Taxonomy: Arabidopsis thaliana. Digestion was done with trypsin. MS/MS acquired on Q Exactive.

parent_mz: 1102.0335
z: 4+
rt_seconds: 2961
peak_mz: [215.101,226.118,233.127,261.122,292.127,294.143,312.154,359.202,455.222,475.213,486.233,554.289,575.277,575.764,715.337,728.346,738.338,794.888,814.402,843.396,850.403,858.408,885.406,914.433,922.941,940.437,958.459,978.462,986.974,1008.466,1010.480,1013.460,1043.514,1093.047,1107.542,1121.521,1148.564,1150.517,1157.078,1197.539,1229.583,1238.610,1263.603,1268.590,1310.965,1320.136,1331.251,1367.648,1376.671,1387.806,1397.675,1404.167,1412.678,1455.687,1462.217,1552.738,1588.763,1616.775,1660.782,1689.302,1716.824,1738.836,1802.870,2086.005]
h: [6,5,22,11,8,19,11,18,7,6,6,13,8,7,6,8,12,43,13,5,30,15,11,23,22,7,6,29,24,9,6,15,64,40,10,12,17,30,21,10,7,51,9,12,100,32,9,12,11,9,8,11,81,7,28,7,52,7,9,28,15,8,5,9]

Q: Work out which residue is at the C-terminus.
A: Arginine (R).

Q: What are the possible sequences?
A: (ac)-ATPYPGATQVGSYFVGQYYQVLQQQPDLIHQFYSEPSR - firm

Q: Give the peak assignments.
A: 1310.97: y34 3+, 1412.68: y23 2+, 1043.51: y17 2+, 1588.76: y13, 1238.61: y20 2+, 794.89: y13 2+, 1093.05: y18 2+, 1320.14: y21 2+, 850.40: y14-NH3 2+, 1150.52: y9, 978.46: y16-NH3 2+, 1689.30: y28 2+, 1462.22: y24 2+, 986.97: y16 2+, 914.43: y15-NH3 2+, 922.94: y15 2+, 233.13: int PY-CO, 1157.08: y19 2+, 294.14: b3-H2O, 359.20: y3, 1148.56: y19-NH3 2+, 1716.82: y14, 1013.46: y8, 554.29: int PGATQV, 738.34: y6, 1404.17: y23-NH3 2+, 1376.67: y11, 885.41: y7, 312.15: b3, 261.12: int PY, 1107.54: y27 3+, 1660.78: y27 2+, 1263.60: y10, 2086.01: y17, 1738.84: y29 2+, 575.28: y5, 292.13: int QY, 1397.68: y36 3+, 575.76: y9 2+, 455.22: int PGATQ, 475.21: b4, 215.10: b2, 486.23: int PYPGA, 1010.48: b10-H2O, 1802.87: y30 2+, 226.12: int QP

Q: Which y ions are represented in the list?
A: y3, y5, y6, y7, y8, y9, y10, y11, y13, y14, y15, y16, y17, y18, y19, y20, y21, y23, y24, y27, y28, y29, y30, y34 and y36.

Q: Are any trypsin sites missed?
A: Count: 0.

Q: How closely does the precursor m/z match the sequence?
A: Referenced to the computed m/z of 1102.0355, the error is -1.8 ppm.